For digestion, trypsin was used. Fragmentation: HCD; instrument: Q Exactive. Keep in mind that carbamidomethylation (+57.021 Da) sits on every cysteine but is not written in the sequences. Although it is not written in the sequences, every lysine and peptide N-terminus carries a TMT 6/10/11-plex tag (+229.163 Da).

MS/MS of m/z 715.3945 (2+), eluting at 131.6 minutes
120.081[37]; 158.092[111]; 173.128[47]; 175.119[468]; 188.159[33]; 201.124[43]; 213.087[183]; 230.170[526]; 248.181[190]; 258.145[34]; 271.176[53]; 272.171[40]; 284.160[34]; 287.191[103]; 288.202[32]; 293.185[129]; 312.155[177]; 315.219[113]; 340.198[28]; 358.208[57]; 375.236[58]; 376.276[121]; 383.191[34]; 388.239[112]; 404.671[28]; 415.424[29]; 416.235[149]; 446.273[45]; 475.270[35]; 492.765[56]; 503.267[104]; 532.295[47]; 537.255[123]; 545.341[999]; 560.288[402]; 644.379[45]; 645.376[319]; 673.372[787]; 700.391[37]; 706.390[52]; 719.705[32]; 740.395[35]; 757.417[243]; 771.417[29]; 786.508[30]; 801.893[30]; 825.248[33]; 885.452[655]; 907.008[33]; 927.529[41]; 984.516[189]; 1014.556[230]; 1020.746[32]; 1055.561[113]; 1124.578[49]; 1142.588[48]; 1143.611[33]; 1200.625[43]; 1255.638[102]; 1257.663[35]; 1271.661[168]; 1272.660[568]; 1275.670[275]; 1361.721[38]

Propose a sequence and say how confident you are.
{"GESGLPDVASLR": 0.99}

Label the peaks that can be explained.
158.09 y1-NH3, 173.13 internal SL-CO, 175.12 y1, 201.12 internal SL, 213.09 internal PD, 230.17 cleaved tag, 258.15 internal SGL, 271.18 y2-NH3, 287.19 b1, 288.20 y2, 312.16 internal PDV, 358.21 y3-NH3, 375.24 y3, 383.19 internal GLPD, 388.24 a2, 416.24 b2, 446.27 y4, 475.27 a3, 503.27 b3, 532.30 a4, 545.34 y5, 560.29 b4, 645.38 a5, 673.37 b5, 706.39 precursor-H2O 2+, 740.40 y7-NH3, 757.42 y7, 885.45 b7, 927.53 y9, 984.52 b8, 1014.56 y10, 1055.56 b9, 1124.58 b10-H2O, 1142.59 b10, 1143.61 y11

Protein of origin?
Pulmonary surfactant-associated protein D (SFTPD, P35247), residues 217 to 228.

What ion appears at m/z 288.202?
That peak, m/z 288.202, is y2: the last 2 residues (LR), charge 1+.

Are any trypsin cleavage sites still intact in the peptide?
Zero.